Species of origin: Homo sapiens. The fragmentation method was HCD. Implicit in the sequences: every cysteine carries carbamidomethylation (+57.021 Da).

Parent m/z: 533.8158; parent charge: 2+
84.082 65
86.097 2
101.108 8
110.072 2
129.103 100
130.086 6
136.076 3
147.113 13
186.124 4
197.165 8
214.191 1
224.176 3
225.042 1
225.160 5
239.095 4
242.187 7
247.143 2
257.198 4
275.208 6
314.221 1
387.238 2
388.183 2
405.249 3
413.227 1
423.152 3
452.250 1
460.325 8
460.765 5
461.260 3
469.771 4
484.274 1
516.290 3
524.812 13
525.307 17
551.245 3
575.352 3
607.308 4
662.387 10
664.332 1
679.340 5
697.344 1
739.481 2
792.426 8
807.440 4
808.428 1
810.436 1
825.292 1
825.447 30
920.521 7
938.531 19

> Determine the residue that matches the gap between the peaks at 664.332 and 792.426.
Peak-to-peak difference 128.094; matches lysine (K), residue mass 128.095.

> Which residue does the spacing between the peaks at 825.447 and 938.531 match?
The peaks are 113.084 apart, matching leucine or isoleucine (L/I) with residue mass 113.084.

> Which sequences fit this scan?
KLYSDGKKK
Confidence: 99%
Other candidates: none found

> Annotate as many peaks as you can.
y1 = 147.11 | y2 = 275.21 | y4 = 460.33 | y5 = 575.35 | y6 = 662.39 | y7 = 825.45 | y7²⁺ = 413.23 | y8 = 938.53 | y8²⁺ = 469.77 | b2 = 242.19 | b3 = 405.25 | b5 = 607.31 | b6 = 664.33 | b7 = 792.43 | b8 = 920.52 | b8²⁺ = 460.77 | y1-H2O = 129.10 | y1-NH3 = 130.09 | y2-H2O = 257.20 | y7-H2O = 807.44 | y7-NH3 = 808.43 | y8-NH3²⁺ = 461.26 | b2-H2O = 224.18 | b2-NH3 = 225.16 | b3-H2O = 387.24 | b8-NH3²⁺ = 452.25 | a1 = 101.11 | a2 = 214.19 | p-H2O²⁺ = 524.81 | p-NH3²⁺ = 525.31 | GK internal = 186.12 | GKK internal = 314.22 | SDGK internal = 388.18 | YSDG internal = 423.15 | K-NH3 immonium = 84.08 | L/I immonium = 86.10 | Y immonium = 136.08

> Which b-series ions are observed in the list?
b2, b3, b5, b6, b7 and b8.

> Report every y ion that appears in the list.
y1, y2, y4, y5, y6, y7 and y8.

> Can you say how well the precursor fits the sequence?
Calc. m/z 533.8164, error -1.1 ppm.

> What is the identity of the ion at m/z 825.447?
It is y7 at m/z 825.447: the last 7 residues (YSDGKKK), charge 1+.